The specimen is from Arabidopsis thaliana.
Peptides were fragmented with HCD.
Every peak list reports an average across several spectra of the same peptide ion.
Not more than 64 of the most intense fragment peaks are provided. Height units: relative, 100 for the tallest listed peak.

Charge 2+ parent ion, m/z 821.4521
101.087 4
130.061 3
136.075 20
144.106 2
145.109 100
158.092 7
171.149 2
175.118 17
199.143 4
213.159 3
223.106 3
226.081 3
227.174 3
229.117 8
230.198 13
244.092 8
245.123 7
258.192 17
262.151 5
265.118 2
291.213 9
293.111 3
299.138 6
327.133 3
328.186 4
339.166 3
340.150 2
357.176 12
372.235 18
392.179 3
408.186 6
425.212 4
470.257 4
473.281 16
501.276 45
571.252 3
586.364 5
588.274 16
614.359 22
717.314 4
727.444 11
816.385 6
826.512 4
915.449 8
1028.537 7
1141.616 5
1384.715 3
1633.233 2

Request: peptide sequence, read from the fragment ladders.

The precursor m/z of 821.4521 at charge 2+ translates to a neutral mass of 1640.890 Da.

The y series is read from the C-terminus and starts from water plus a proton (19.018):
y1 175.118: +156.100 = R
y2 262.151: +87.033 = S
y3 425.212: +163.061 = Y
y4 588.274: +163.062 = Y
y5 717.314: +129.040 = E
y6 816.385: +99.071 = V
y7 915.449: +99.064 = V
y8 1028.537: +113.088 = L/I
y9 1141.616: +113.079 = L/I
y11 1384.715: +243.099 = possibly D + Q, or E + N, or G + W
Step from the final y ion to the whole peptide (MH+): 257.18 = L/I with the terminal +144.10

b ladder as read from the N-terminus, with a proton (1.007) as the base:
b1 258.192: +257.185 = L/I with the terminal +144.10
b2 372.235: +114.043 = N
b3 501.276: +129.041 = E
b4 614.359: +113.083 = L/I
b5 727.444: +113.085 = L/I
b6 826.512: +99.068 = V

The matched sequence, [iTRAQ4plex]-INELLVVEYYSR, has a theoretical mass of 1640.890 Da. The ladders do not distinguish L from I.

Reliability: secure, 99%
Peak labels: 136.08 = imm Y, 145.11 = intact tag, 158.09 = y1-NH3, 171.15 = internal VV-CO, 175.12 = y1, 199.14 = internal VV, 213.16 = internal LV, 226.08 = internal NE-H2O, 227.17 = internal LL, 229.12 = internal VE, 230.20 = a1, 244.09 = internal NE, 245.12 = y2-NH3, 258.19 = b1, 262.15 = y2, 265.12 = internal EY-CO, 293.11 = internal EY, 299.14 = internal YY-CO, 327.13 = internal YY, 328.19 = internal VVE, 339.17 = internal NEL-H2O, 357.18 = internal NEL, 372.24 = b2, 392.18 = internal VEY, 408.19 = y3-NH3, 425.21 = y3, 470.26 = internal NELL, 473.28 = a3, 501.28 = b3, 571.25 = y4-NH3, 586.36 = a4, 588.27 = y4, 614.36 = b4, 717.31 = y5, 727.44 = b5, 816.39 = y6, 826.51 = b6, 915.45 = y7, 1028.54 = y8, 1141.62 = y9, 1384.72 = y11